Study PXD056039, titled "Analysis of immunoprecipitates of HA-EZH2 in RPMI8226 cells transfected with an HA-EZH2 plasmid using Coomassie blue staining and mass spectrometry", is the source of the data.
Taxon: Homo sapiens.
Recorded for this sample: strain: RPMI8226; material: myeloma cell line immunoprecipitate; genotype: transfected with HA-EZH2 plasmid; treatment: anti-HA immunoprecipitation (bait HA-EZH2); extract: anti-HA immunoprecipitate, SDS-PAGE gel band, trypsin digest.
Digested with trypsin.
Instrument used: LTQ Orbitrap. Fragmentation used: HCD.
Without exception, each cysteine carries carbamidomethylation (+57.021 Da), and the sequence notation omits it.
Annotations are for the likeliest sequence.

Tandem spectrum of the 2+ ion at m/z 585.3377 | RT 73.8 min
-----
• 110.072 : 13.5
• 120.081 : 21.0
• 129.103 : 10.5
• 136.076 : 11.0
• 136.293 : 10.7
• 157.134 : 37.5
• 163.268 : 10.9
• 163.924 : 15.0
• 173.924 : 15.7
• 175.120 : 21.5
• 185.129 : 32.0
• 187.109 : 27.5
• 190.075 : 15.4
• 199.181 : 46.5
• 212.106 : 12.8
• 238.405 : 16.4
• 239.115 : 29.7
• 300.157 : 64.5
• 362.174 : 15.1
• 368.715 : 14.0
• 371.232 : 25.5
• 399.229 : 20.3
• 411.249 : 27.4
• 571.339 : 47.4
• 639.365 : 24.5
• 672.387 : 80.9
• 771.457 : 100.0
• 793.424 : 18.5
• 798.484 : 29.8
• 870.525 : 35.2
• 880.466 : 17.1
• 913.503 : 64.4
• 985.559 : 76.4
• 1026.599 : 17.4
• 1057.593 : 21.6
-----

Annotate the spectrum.
175.120: y1
571.339: y4
672.387: y5
771.457: y6
870.525: y7
985.559: y8
185.129: b2
300.157: b3
399.229: b4
157.134: a2
371.232: a4

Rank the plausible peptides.
LADVVTPLWR 0.99

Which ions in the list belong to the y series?
y1, y4, y5, y6, y7 and y8.

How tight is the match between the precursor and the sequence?
Compared with the calculated m/z (585.3375), the error amounts to +0.3 ppm.

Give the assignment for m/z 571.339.
Peak m/z 571.339 -> y4: the last 4 residues (PLWR), charge 1+.